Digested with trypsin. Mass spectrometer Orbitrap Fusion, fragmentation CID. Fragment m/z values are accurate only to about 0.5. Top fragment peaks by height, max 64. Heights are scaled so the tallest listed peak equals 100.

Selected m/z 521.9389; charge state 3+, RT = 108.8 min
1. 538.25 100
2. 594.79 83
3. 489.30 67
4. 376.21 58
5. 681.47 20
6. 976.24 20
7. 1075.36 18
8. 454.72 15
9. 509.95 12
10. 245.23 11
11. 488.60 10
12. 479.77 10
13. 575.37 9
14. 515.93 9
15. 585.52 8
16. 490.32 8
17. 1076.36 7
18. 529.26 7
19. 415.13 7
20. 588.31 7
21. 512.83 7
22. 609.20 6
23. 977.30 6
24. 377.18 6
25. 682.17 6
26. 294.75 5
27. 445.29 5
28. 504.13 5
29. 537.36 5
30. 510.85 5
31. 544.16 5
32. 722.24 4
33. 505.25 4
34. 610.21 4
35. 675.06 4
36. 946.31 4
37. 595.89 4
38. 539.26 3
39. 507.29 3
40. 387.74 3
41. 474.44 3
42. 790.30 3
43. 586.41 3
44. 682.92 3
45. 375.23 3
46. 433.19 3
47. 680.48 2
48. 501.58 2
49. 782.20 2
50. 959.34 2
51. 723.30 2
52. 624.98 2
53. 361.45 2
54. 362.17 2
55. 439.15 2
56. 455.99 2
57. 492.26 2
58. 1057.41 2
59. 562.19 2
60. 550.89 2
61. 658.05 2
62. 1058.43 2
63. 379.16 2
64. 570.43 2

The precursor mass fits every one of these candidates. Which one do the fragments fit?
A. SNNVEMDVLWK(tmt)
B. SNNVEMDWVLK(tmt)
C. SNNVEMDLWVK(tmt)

Best fit: B
A count of matched b and y ions gives 12 for A, 17 for B and 11 for C.

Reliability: confident
Assigned peaks: 376.21 y1, 489.30 y2, 245.23 y2++, 588.31 y3, 445.29 y5++, 575.37 y7++, 415.13 b4, 544.16 b5, 790.30 b7, 976.24 b8, 488.60 b8++, 1075.36 b9, 538.25 b9++, 594.79 b10++, 570.43 y3-H2O, 479.77 b8-H2O++, 1057.41 b9-H2O, 515.93 precursor-H2O+++, 377.18 y1 M+1, 490.32 y2 M+1, 977.30 b8 M+1, 1076.36 b9 M+1